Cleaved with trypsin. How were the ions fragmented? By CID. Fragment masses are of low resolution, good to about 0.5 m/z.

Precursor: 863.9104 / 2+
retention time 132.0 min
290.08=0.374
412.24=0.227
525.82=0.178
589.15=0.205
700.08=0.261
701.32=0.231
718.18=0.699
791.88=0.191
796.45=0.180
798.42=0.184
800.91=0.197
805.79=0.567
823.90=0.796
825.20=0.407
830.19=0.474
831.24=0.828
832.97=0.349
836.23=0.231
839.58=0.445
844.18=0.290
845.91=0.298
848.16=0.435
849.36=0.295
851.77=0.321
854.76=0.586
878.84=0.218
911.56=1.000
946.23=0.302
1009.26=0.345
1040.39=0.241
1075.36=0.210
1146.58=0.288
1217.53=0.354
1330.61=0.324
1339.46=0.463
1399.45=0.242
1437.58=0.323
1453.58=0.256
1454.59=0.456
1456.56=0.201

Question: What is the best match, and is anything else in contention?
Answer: [TMT6plex]-S[Phospho]IAAELDELADDR
Conf.: 0.99

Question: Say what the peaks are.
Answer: 290.08: y2, 589.15: y5, 718.18: y6, 832.97: y7, 946.23: y8, 1075.36: y9, 1146.58: y10, 1217.53: y11, 1330.61: y12, 1009.26: b7, 1437.58: b11, 412.24: b2-98, 796.45: b6-98, 911.56: b7-98, 1040.39: b8-98, 1339.46: b11-98, 1454.59: b12-98, 854.76: parent-18^2

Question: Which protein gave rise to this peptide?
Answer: Syntaxin-16 (Stx16, Q8BVI5), residues 41 to 53.

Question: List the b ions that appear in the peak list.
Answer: b7 and b11.